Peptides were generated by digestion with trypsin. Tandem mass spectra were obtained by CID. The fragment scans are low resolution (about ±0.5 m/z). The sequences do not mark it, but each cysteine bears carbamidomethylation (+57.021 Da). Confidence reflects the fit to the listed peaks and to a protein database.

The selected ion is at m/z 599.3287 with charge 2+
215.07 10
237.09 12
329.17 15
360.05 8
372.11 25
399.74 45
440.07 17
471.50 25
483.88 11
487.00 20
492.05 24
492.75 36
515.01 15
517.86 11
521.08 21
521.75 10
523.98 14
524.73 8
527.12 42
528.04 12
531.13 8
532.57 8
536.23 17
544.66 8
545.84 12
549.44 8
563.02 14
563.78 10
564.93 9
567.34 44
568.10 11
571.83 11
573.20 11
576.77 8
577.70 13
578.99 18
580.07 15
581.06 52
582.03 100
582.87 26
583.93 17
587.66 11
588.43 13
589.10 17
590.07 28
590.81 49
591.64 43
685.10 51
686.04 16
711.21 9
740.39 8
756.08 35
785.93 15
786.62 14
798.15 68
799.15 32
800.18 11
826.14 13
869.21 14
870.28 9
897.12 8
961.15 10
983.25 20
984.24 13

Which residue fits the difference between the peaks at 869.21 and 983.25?
The gap is 114.04, which matches asparagine (N), residue mass 114.04.

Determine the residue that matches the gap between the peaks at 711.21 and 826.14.
Gap: 114.93 | Match: aspartate (D) | Residue mass: 115.03

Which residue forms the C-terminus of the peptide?
Lysine (K)

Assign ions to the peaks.
372.11 → y3 +PKK
487.00 → y4 +D
798.15 → y7 +PVD
399.74 → y7++
869.21 → y8 +A
983.25 → y9 +N
492.05 → y9++
711.21 → b7
826.14 → b8 +D
590.07 → prec-H2O++
799.15 → y7 isotope
870.28 → y8 isotope
984.24 → y9 isotope

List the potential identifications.
TLNAPVDDPKK (fairly high, 85%)

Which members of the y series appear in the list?
y3, y4, y7, y8 and y9.